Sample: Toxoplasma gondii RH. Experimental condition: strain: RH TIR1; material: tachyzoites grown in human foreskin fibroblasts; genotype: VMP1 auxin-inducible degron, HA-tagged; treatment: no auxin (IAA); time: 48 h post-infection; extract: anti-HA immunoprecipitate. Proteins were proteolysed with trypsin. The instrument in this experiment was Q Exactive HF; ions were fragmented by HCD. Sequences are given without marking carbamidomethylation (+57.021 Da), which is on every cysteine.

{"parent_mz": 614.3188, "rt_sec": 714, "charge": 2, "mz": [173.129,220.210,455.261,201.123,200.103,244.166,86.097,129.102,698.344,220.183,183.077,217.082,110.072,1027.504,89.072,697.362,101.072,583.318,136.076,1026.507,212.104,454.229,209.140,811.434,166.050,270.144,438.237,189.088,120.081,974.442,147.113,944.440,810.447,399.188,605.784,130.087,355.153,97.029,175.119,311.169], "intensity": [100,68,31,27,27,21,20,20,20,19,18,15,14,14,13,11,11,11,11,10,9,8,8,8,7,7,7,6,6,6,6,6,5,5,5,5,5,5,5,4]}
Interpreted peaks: 147.113 is y1 +K | 244.166 is y2 +P | 455.261 is y4 +PN | 583.318 is y6 +GA | 698.344 is y7 +N(deam) | 811.434 is y8 +I | 1027.504 is y10 +SE | 201.123 is b2 +TV | 129.102 is y1-18 | 130.087 is y1-17 | 438.237 is y4-17 | 270.144 is b3-18 | 399.188 is b4-18 | 173.129 is a2 | 189.088 is int(SE-28) | 212.104 is int(PN) | 217.082 is int(SE) | 86.097 is immonium L/I
Proposed peptide: TVSEIN(deam)GAPNPK
How sure: very likely
Monoisotopic mass: 1226.6143 Da; Precursor mass error: +7.1 ppm; Backbone bonds with an ion: 7 of 11